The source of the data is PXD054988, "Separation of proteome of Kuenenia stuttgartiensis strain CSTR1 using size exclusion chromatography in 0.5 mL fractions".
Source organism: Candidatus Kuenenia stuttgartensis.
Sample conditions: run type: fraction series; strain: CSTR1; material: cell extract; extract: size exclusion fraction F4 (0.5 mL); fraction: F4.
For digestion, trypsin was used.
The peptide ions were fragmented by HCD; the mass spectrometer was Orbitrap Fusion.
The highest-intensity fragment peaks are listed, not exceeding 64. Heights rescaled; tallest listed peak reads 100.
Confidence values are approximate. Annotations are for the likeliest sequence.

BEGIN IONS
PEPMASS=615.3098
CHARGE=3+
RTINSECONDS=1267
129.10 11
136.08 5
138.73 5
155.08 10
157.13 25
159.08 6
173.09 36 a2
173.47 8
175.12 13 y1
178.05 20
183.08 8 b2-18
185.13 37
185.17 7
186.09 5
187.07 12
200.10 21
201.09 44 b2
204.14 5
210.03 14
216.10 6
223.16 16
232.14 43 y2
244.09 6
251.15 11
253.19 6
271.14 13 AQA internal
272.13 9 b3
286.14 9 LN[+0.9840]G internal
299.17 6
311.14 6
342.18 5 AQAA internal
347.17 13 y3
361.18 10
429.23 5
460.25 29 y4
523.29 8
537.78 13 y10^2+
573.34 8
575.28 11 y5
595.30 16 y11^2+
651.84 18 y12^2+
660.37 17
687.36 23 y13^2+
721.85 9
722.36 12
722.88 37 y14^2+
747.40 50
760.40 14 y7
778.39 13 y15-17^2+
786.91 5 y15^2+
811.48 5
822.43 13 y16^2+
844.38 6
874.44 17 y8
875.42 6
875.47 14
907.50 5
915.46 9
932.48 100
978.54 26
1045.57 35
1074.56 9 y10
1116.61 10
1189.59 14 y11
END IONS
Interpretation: AEAQAALDSLNGKDLN[+0.9840]GR
Posterior probability: 0.99
Also possible: n/a
Mods: deamidation on N16; Theoretical neutral mass: 1842.9072 Da; Precursor mass error: +0.2 ppm; Explained intensity: 42%; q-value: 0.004; Taxon: Kuenenia stuttgartiensis; Neutral mass: 1842.908 Da; Residues whose order the peaks leave open: A1-E2, S9-L10, G12-K13